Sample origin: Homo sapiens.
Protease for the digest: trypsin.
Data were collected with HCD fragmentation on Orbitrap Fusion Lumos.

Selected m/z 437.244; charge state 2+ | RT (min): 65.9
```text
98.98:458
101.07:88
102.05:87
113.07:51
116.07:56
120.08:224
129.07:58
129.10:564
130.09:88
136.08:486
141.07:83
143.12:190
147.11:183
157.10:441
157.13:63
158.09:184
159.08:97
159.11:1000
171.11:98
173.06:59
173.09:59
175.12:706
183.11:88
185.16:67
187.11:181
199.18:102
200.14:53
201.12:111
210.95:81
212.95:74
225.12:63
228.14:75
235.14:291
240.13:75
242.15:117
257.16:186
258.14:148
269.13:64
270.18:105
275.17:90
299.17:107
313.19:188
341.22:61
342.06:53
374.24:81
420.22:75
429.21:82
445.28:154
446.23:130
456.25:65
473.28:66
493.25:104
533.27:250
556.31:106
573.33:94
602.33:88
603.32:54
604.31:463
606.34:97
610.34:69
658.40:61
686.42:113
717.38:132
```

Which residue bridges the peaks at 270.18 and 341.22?
Subtraction gives 71.04, which matches the residue mass of alanine (A) (71.04).

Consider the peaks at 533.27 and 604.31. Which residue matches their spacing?
The interval measures 71.04 and matches alanine (A), residue mass 71.04.

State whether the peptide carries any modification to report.
Yes, as follows: carbamylation on the N-terminus.

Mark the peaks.
y1 +R (175.12), y4 +PSS (446.23), y5 +S (533.27), y6 +A (604.31), y7 +L (717.38), b1 +(carb)-L (157.10), b2 +L (270.18), b3 +A (341.22), y1-NH3 (158.09), y4-NH3 (429.21), a1 (129.10)

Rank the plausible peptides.
#1 (carb)-LLASPSSR, 90%